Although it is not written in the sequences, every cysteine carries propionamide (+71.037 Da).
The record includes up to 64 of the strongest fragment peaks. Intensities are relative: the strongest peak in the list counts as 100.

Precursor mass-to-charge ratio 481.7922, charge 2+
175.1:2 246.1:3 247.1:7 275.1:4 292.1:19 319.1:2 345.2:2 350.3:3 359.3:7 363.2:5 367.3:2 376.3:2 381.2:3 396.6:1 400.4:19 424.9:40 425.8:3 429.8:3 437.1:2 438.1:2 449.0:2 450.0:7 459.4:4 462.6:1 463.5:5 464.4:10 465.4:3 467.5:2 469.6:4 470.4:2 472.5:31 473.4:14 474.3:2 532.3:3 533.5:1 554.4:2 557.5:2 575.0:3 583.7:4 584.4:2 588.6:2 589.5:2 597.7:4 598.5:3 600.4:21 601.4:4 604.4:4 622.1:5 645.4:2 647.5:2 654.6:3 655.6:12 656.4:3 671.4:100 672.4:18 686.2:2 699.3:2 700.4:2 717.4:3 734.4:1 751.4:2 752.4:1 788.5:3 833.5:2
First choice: YKAQLLAR
Conf.: 0.50
Runners-up: YKAQILAR (0.50)
I/L variants: identical fragment masses.
Neutral mass: 961.570 Da
Interpreted peaks (first sequence): 275.1 = b2-NH3, 292.1 = b2, 345.2 = b3-H2O, 359.3 = y3, 363.2 = b3, 400.4 = y7++, 472.5 = y4, 600.4 = y5, 601.4 = y5 isotope, 604.4 = b5, 671.4 = y6, 672.4 = y6 isotope, 700.4 = b6-NH3, 717.4 = b6, 788.5 = b7

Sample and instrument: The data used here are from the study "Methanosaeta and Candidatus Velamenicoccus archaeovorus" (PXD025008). The sample: run type: fraction series; organism: Methanosaeta and Candidatus Velamenicoccus archaeovorus (enrichment culture); material: cells; medium: methanogenic medium with limonene as carbon source; fraction: gel slice 10. Digestion enzyme: trypsin. Measured on LTQ Orbitrap Velos (CID). MS2 resolution: low (0.5 m/z tolerance).